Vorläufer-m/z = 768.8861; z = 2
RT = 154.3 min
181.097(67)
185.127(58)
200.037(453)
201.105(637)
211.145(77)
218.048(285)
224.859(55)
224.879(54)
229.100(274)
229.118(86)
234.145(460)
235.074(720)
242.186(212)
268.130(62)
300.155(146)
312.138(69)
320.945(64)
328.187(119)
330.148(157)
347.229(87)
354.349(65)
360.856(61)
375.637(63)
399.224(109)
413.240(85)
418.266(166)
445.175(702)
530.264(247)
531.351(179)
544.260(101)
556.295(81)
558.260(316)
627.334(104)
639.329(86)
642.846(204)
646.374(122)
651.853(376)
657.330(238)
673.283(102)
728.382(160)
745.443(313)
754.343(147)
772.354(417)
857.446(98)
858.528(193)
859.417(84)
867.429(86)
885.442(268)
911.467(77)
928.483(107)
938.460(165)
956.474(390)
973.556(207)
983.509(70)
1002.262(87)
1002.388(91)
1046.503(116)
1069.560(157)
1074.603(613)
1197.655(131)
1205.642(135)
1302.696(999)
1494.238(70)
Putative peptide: SM(+15.99)PMTDIVDLALKS
Posterior probability: 0.99
Not ruled out: none
PTMs: oxidation on M2
Molecular formula: C65H113N15O23S2
Theoretical neutral mass: 1535.7575 Da
Intensity explained: 53%
Cleavages seen: 11 of 13
From protein: Citrate lyase, subunit1 (CT1089, Q8KDG1)
Location: 385-398
Protein's organism: Chlorobaculum tepidum
Peak assignments: 234.145 -> y2, 347.229 -> y3, 418.266 -> y4, 531.351 -> y5, 646.374 -> y6, 745.443 -> y7, 858.528 -> y8, 973.556 -> y9, 1074.603 -> y10, 1205.642 -> y11, 1302.696 -> y12, 651.853 -> y12(2+), 235.074 -> b2, 642.846 -> y12-18(2+), 268.130 -> b3-64, 300.155 -> internal DLA, 312.138 -> internal PMT-18, 328.187 -> internal DIV, 330.148 -> internal PMT, 399.224 -> internal VDLA, 413.240 -> internal DLAL, 445.175 -> internal PMTD, 558.260 -> internal PMTDI, 657.330 -> internal PMTDIV

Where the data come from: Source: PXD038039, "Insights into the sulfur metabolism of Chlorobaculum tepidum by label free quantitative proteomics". This sample is of Chlorobaculum tepidum TLS origin. Enzyme: trypsin. Tandem mass spectra were obtained by HCD.